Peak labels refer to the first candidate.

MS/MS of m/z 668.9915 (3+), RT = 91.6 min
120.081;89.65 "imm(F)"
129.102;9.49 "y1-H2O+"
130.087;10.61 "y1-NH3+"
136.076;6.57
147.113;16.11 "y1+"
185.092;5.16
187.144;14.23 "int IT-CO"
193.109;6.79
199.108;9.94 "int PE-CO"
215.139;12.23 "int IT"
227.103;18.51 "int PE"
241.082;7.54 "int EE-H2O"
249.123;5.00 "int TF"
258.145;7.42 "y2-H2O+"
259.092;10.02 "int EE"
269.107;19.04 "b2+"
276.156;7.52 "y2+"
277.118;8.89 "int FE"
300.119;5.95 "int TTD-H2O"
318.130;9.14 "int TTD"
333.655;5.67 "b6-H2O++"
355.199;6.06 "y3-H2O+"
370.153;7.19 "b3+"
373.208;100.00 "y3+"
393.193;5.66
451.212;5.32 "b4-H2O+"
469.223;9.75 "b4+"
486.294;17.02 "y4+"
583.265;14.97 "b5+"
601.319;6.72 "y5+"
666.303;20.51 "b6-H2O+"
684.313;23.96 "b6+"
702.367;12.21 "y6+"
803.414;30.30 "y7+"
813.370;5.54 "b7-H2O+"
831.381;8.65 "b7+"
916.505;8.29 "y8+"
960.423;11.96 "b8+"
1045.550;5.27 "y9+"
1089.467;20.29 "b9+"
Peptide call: HMTVNTFEEITTDIPEK (0.99)
Monoisotopic mass: 2003.9510 Da
Precursor error: +0.8 ppm
Backbone bonds with an ion: 15 of 16
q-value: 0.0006
Neutral mass: 2003.953 Da
Residues the ladder does not order: H1-M2

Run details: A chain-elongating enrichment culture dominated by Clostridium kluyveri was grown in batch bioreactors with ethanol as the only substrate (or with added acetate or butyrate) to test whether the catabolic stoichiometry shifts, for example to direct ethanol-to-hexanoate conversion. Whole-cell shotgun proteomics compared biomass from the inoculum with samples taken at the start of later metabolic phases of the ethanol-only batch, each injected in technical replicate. Experimental condition: organism: Clostridium kluyveri-dominated enrichment culture; material: cell pellet; medium: mineral medium. Digest: trypsin. Fragmentation by HCD; spectra measured on Q Exactive.